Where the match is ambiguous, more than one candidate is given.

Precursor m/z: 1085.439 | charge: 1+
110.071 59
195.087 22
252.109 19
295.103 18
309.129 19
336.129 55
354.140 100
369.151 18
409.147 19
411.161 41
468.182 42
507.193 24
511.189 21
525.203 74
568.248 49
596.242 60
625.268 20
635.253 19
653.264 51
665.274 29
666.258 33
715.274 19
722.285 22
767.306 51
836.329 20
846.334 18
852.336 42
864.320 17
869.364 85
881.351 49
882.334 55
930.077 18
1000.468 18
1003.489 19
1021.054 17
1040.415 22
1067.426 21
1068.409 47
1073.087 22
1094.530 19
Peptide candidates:
- SEHGGGAGNNW - very high
PTMs: none
Molecular formula: C44H60N16O17
Intensity explained: 68%
Bond coverage: 9 of 10
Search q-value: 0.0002
Assignments: imm. H 110.071 | int. HG 195.087 | int. HGG 252.109 | int. HGGG 309.129 | b3 354.140 | b4 411.161 | b5 468.182 | b6-18 507.193 | b6 525.203 | a7 568.248 | b7 596.242 | a8 625.268 | b8-18 635.253 | b8 653.264 | y8-17 715.274 | b9 767.306 | y9-17 852.336 | b10-17 864.320 | y9 869.364 | b10 881.351 | precursor-18 1067.426 | precursor-17 1068.409

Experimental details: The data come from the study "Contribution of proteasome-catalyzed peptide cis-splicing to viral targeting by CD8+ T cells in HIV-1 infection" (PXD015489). In terms of species, the sample is from Homo sapiens. Sample conditions: strain: C8166; material: T cell line cells; treatment: HIV-1 IIIB infection; extract: HLA class I-bound peptides (W6/32 immunoprecipitation). The experiment did not involve protease digestion of the sample. Spectrometer: Orbitrap Fusion Lumos.